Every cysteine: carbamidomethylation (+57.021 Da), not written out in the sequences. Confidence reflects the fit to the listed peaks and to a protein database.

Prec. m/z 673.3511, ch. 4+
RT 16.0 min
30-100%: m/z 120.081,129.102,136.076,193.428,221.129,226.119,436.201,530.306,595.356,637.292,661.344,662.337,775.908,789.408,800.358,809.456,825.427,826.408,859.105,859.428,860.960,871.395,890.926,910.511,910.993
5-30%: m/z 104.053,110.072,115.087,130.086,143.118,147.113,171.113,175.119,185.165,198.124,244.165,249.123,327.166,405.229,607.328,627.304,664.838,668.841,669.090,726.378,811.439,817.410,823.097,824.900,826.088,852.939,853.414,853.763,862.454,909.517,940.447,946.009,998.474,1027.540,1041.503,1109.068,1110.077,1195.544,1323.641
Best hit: PQTFYYAVAVVKKDSGFQMNQLR, probability 99%
Chemical formula: C123H188N32O34S; Calculated monoisotopic mass: 2689.3686 Da; Precursor error: +2.5 ppm; Matched intensity: 53%; Protein's organism: Homo sapiens; Order not shown by the fragments: P1-Q2, D14-F17, N20-L22
Ions assigned: {"104.05": "Imm-M", "120.08": "Imm-F", "136.08": "Imm-Y", "143.12": "int. AV-CO", "171.11": "int. AV", "175.12": "y1", "198.12": "a2", "221.13": "int. TF-CO", "226.12": "b2", "249.12": "int. TF", "327.17": "b3", "530.31": "y4", "607.33": "y16^3", "637.29": "b5", "661.34": "y5", "662.34": "y11^2", "668.84": "prec-H2O^4", "669.09": "prec-NH3^4", "726.38": "y12^2", "775.91": "y13^2", "789.41": "y6", "800.36": "b6", "860.96": "y15^2", "871.40": "b7", "910.51": "y16^2", "946.01": "y17^2", "1027.54": "y18^2", "1041.50": "b9", "1109.07": "y19^2", "1195.54": "y10", "1323.64": "y11"}

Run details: Biological source: Homo sapiens. The fragments were produced by HCD.